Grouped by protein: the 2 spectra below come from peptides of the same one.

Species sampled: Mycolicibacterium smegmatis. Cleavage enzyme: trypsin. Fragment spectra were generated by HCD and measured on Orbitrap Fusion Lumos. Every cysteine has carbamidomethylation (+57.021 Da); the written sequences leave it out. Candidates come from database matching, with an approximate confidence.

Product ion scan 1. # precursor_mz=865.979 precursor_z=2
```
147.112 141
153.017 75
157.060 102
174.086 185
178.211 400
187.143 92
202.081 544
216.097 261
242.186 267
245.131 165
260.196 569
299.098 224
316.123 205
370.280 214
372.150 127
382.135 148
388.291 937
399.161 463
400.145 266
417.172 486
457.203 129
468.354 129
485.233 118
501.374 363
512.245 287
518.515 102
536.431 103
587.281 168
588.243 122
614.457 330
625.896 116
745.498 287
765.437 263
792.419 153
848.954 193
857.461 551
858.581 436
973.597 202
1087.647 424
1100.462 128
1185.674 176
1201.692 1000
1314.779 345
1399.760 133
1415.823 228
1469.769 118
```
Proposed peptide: NSNTLNNDIMLIKLK (very high)
Ions assigned: y1 147.112, a2 174.086, b2 202.081, internal NT 216.097, y2-H2O 242.186, internal IM 245.131, y2 260.196, b3-NH3 299.098, b3 316.123, y3-H2O 370.280, y3 388.291, b4-H2O 399.161, b4-NH3 400.145, b4 417.172, internal LNND 457.203, internal LIKL 468.354, y4 501.374, b5-H2O 512.245, y5 614.457, y6 745.498, y13++ 765.437, prec-NH3++ 857.461, y7 858.581, y9 1087.647, b10-NH3 1100.462, y10 1201.692, y11 1314.779, y12 1415.823

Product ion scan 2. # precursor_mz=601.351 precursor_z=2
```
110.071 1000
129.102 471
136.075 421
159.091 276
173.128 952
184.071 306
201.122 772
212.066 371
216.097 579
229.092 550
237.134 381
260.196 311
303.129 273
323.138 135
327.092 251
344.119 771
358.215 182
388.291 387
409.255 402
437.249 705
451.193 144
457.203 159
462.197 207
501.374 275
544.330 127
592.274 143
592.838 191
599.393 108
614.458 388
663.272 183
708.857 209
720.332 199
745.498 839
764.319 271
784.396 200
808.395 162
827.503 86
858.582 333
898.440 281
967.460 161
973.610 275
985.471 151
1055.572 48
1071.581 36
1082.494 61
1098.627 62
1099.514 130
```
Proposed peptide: NNDIMLIKLK (very high)
Ions assigned: y1-H2O 129.102, b2-NH3 212.066, b2 229.092, y2 260.196, b3-NH3 327.092, b3 344.119, internal IML 358.215, y3 388.291, b4 457.203, y4 501.374, y9++ 544.330, prec-NH3++ 592.838, y5 614.458, y6 745.498, y7 858.582, y8 973.610

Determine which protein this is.
Serine protease 1 (PRSS1, P00760, Bos taurus).

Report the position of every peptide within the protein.
NSNTLNNDIMLIKLK (100-114), NNDIMLIKLK (105-114).

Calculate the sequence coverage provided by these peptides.
Coverage by residue: 15 of 246 (6%).